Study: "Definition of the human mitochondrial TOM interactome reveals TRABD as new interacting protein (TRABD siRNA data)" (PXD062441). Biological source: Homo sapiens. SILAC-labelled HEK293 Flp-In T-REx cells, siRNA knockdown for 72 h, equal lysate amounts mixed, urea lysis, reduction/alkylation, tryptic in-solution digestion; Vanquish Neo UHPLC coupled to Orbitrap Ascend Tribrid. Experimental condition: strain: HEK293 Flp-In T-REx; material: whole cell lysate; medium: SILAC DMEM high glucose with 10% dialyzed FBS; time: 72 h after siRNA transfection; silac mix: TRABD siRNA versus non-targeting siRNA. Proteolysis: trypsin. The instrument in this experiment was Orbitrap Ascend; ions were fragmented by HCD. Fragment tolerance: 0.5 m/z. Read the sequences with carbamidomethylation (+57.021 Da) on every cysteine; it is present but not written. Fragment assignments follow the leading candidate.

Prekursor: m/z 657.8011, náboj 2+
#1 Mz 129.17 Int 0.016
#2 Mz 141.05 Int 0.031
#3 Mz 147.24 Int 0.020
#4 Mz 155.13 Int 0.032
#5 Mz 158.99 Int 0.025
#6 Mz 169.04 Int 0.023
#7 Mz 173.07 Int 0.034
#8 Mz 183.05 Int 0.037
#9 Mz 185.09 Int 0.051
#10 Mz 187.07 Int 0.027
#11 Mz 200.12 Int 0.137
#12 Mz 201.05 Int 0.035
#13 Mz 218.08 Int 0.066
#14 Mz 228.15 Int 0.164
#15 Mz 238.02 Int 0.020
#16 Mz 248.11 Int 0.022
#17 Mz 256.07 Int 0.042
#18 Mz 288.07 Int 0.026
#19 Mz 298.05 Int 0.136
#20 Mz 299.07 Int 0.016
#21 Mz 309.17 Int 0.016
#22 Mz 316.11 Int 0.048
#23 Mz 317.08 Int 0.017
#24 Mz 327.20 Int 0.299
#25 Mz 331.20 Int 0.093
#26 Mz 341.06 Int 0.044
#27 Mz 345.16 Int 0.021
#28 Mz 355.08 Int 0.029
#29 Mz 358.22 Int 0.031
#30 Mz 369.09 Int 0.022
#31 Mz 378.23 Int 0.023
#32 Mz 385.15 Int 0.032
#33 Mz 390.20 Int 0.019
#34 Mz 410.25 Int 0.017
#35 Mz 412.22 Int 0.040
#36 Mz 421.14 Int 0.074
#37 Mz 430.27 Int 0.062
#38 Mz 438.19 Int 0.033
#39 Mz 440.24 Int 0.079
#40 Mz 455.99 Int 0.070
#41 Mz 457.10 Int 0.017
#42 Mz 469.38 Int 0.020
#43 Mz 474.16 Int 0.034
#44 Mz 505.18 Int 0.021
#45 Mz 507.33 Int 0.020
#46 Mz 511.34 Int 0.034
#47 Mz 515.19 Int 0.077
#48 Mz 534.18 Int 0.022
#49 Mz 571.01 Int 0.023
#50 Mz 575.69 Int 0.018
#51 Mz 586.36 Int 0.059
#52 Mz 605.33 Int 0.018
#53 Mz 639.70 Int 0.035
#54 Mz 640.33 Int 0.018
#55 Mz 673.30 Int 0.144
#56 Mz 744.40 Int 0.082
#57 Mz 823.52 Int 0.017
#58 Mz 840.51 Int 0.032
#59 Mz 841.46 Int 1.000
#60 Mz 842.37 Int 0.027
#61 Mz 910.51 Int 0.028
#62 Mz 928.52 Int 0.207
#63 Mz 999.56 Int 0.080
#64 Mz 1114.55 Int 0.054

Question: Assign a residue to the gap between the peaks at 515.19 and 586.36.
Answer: Gap 71.17: alanine (A), residue mass 71.04.

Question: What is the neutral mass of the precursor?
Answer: 1313.588 Da, obtained as 2 × (m/z − 1.00728).

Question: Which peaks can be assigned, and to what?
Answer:
* 185.09 = y1
* 345.16 = y2
* 515.19 = y4
* 586.36 = y5
* 673.30 = y6
* 744.40 = y7
* 841.46 = y8
* 928.52 = y9
* 999.56 = y10
* 1114.55 = y11
* 316.11 = b3
* 474.16 = b5
* 327.20 = y2-H2O
* 440.24 = y3-H2O
* 910.51 = y9-H2O
* 183.05 = b2-H2O
* 298.05 = b3-H2O
* 369.09 = b4-H2O
* 173.07 = a2
* 288.07 = a3
* 842.37 = y8 M+1

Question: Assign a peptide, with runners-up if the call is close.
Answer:
#1 EADASPASAGICR(+10)	0.99

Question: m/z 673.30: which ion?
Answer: m/z 673.30 is labelled y6, which refers to the last 6 residues (SAGICR), charge 1+.